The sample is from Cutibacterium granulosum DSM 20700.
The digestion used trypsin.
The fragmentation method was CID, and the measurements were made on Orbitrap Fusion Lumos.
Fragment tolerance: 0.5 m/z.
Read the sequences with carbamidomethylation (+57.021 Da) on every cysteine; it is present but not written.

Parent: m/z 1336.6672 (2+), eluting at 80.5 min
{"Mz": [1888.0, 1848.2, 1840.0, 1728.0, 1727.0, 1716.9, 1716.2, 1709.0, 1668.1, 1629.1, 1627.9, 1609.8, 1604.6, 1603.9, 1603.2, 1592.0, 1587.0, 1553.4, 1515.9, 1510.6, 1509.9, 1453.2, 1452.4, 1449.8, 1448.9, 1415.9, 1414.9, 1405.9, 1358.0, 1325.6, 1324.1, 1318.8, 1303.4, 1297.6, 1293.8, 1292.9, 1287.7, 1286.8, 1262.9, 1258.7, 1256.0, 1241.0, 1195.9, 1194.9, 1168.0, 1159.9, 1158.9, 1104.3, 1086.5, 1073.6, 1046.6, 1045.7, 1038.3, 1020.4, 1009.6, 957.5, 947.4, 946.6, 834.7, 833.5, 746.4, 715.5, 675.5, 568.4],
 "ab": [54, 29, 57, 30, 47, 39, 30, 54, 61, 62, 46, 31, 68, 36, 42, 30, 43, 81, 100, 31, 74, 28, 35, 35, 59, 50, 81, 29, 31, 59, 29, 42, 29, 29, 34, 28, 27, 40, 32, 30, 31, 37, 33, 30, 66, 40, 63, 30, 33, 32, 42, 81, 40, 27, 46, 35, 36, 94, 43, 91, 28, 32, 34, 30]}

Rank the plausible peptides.
AATIEGLEGDEATGAQIVLSACSAPLK 90%

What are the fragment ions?
675.5 (y6), 746.4 (y7), 833.5 (y8), 946.6 (y9), 947.4 (y9 iso1), 957.5 (b10), 1045.7 (y10), 1046.6 (y10 iso1), 1086.5 (b11), 1158.9 (y11 or y23++), 1258.7 (b13), 1286.8 (y12), 1287.7 (y12 iso1), 1297.6 (b14-H2O), 1358.0 (y13), 1414.9 (y14), 1415.9 (y14 iso1), 1515.9 (y15), 1587.0 (y16), 1609.8 (b17-H2O), 1627.9 (b17), 1709.0 (b18-H2O), 1716.2 (y17), 1727.0 (b18), 1728.0 (b18 iso1), 1840.0 (b19), 1888.0 (y19)